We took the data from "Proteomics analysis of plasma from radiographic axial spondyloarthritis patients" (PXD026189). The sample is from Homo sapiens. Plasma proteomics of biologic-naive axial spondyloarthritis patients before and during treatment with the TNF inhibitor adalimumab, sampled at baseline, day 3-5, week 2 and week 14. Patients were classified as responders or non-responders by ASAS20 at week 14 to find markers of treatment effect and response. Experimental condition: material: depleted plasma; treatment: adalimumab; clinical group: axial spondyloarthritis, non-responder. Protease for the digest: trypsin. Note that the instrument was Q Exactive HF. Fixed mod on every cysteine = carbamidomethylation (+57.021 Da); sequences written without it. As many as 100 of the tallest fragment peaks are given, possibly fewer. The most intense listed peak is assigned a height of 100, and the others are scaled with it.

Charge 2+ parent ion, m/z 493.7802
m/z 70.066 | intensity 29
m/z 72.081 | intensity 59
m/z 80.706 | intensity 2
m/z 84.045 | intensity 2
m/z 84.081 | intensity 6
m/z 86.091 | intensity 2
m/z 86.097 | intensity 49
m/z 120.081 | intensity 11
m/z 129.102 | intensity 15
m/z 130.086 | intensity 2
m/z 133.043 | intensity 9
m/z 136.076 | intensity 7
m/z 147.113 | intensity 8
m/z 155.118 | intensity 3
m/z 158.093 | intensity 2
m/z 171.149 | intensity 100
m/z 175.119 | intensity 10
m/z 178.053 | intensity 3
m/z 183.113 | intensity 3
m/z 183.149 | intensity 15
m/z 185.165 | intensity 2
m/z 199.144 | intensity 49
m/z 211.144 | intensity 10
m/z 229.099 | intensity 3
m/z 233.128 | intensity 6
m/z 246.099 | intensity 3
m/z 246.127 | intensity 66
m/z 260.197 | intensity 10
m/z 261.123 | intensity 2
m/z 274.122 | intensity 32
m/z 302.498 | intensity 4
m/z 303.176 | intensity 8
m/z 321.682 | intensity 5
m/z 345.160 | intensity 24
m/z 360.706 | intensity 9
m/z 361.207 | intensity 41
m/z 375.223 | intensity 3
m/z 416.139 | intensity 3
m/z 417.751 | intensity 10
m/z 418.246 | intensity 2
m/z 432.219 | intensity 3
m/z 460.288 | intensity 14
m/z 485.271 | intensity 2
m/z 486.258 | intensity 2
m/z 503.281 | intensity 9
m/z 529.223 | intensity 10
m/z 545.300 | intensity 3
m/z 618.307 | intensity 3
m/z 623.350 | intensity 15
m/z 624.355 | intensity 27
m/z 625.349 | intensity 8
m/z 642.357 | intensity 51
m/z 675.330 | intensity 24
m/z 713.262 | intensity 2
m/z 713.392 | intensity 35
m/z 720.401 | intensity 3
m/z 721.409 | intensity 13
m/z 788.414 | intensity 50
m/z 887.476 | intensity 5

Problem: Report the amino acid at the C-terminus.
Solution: Lysine, symbol K.

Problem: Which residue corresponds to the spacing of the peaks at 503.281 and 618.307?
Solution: That is a gap of 115.026, so it matches aspartate (D) (residue mass 115.027).

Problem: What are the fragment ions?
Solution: 147.113 (y(1) +K); 260.197 (y(2) +L); 375.223 (y(3) +D); 503.281 (y(4) +Q); 618.307 (y(5) +D); 675.330 (y(6) +G); 788.414 (y(7) +L); 887.476 (y(8) +V); 199.144 (b(2) +VV); 129.102 (y(1)-H2O); 130.086 (y(1)-NH3); 485.271 (y(4)-H2O); 486.258 (y(4)-NH3); 171.149 (a(2)); 416.139 (internal GDQD); 72.081 (imm. V); 84.045 (imm. Q-NH3); 84.081 (imm. K-NH3); 86.097 (imm. L/I)

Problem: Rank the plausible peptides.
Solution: VVLGDQDLK - near certain
Further peaks fit a co-eluting peptide: CLAPLEGAR, 2+, precursor 493.76. Ions: 175.119 (y(1)); 274.122 (b(2)); 303.176 (y(3)); 345.160 (b(3)); 432.219 (y(4)); 545.300 (y(5)); 642.357 (y(6)); 713.392 (y(7))